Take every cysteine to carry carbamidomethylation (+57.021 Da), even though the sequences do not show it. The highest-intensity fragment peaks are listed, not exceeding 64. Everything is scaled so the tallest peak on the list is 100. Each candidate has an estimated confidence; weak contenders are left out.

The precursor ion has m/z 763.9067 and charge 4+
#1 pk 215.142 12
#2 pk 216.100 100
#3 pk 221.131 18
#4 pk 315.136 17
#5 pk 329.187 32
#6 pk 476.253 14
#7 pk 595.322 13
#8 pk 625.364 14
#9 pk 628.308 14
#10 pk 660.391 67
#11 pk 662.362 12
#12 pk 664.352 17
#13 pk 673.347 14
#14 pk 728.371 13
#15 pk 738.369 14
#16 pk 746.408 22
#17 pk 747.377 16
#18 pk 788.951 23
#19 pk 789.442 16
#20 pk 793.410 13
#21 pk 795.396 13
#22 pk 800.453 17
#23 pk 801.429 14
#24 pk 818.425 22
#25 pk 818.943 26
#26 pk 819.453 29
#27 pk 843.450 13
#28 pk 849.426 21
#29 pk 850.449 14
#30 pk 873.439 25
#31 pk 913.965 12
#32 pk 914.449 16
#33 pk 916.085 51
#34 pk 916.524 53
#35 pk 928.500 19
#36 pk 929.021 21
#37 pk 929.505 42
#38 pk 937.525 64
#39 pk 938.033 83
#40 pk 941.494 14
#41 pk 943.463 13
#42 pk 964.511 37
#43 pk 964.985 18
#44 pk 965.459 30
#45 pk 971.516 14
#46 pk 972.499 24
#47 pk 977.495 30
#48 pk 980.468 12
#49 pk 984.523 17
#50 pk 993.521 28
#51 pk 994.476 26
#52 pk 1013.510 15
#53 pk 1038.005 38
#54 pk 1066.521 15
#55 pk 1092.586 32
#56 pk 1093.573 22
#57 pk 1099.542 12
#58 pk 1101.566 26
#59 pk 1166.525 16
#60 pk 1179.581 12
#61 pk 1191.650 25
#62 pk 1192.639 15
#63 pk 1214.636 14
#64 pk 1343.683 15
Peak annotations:
* 216.100 = b2
* 329.187 = b3
* 476.253 = b4
* 625.364 = y16^3
* 673.347 = y11-NH3^2
* 788.951 = y13^2
* 800.453 = y7
* 928.500 = y16-H2O^2
* 929.021 = y16-NH3^2
* 929.505 = y8
* 937.525 = y16^2
* 938.033 = y16^2 M+1
* 972.499 = b18-NH3^2
* 1092.586 = y9
* 1191.650 = y10
Call: SQIFSTASDNQPTVTIK[+43.0058]VYEGERPLTK
Match confidence: speculative
Lower-ranked matches: none
Neutral mass: 3051.598 Da

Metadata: This one is from Homo sapiens. Experimental condition: strain: HK-2; material: cells. Peptides were produced with trypsin as the protease. The fragmentation method was HCD, and the measurements were made on Q Exactive.